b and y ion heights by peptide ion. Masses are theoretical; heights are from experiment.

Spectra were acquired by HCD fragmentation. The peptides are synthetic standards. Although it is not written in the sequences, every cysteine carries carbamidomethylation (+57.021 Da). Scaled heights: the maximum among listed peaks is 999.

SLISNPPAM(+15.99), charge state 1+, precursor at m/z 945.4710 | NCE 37
	[431.196,999] y4
	[334.143,330] y3
	[201.123,100] b2
	[166.053,90] y1
	[237.090,80] y2
	[314.207,30] b3

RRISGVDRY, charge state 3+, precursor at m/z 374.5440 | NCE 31
	[392.725,999] b7++
	[453.209,490] y3
	[338.182,450] y2
	[609.299,270] y5
	[157.108,200] b2++
	[696.331,170] y6
	[182.081,150] y1
	[552.278,130] y4
	[335.211,120] b6++
	[285.677,90] b5++
	[313.210,50] b2
	[809.415,50] y7
	[483.262,40] y8++
	[257.166,30] b4++
	[276.642,30] y4++
	[470.775,20] b8++
	[784.442,10] b7

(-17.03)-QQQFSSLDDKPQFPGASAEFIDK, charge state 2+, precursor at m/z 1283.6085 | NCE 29
	[1406.695,999] y13
	[1034.515,879] y10
	[368.156,589] b3
	[515.225,579] b4
	[602.257,330] b5
	[522.292,310] y4
	[262.140,240] y2
	[767.899,220] y14++
	[1181.584,200] y11
	[375.224,180] y3
	[1532.702,180] b13
	[809.404,160] y7
	[1649.817,160] y15
	[825.412,140] y15++
	[1100.034,140] y20++
	[147.113,130] y1
	[722.372,130] y6
	[1026.500,130] y19++
	[1385.633,120] b12
	[1764.844,120] y16